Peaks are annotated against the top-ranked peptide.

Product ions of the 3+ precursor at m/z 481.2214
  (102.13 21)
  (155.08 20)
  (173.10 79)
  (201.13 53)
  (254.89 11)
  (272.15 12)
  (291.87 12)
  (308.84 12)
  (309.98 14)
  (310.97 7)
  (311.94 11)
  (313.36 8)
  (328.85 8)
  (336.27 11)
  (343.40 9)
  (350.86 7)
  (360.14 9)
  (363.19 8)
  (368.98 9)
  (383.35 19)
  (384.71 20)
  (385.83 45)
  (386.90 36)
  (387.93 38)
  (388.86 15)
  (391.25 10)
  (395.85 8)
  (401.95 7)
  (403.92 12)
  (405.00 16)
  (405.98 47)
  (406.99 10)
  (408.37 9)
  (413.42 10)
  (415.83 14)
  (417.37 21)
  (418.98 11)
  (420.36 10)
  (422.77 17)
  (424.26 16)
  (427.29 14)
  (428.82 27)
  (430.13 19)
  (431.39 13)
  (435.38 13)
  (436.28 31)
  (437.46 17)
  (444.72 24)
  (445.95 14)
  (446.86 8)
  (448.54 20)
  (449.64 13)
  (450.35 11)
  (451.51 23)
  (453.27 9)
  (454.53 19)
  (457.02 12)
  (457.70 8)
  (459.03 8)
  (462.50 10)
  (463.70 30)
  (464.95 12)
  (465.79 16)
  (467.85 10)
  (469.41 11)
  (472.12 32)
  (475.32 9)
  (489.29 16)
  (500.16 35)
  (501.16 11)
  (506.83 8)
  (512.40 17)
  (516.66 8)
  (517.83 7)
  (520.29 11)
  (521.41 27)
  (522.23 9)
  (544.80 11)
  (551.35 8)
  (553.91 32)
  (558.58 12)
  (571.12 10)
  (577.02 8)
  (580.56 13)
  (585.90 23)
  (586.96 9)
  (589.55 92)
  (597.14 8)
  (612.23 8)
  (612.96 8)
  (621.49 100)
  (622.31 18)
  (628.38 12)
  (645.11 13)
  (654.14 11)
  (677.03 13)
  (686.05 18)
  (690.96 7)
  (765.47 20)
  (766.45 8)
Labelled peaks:
* 621.49 = y(10)++
* 173.10 = a(2)+
* 201.13 = b(2)+
* 500.16 = y(4)+
* 472.12 = b(8)++
* 521.41 = y(8)++
* 585.90 = y(9)++ or b(10)++
* 765.47 = y(6)+
* 383.35 = y(6)++
* 686.05 = y(11)++
* 272.15 = y(2)+ or b(3)+
* 628.38 = y(5)+
* 501.16 = y(4)+ M+1
* 766.45 = y(6)+ M+1
* 612.23 = y(10)-H2O++
* 457.70 = y(11)+++
Peptide call: AEAEEM[Oxidation]HKNNPR
Confidence: 99%
PTMs: oxidation on M6; Mass error: +0.6 ppm; Matched intensity: 26%; Bond coverage: 6 of 11; From protein: Transmembrane protein (TGME49_311230, A0A125YPQ0); Position in protein: 2854-2865; Stretches of unproven order: A3-E4, E5-M6, N9-R12

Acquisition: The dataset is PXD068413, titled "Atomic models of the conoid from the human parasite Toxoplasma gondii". Biological source: Toxoplasma gondii. Protease: trypsin. Note that the instrument was Orbitrap Eclipse. Fragment m/z values are accurate only to about 0.5.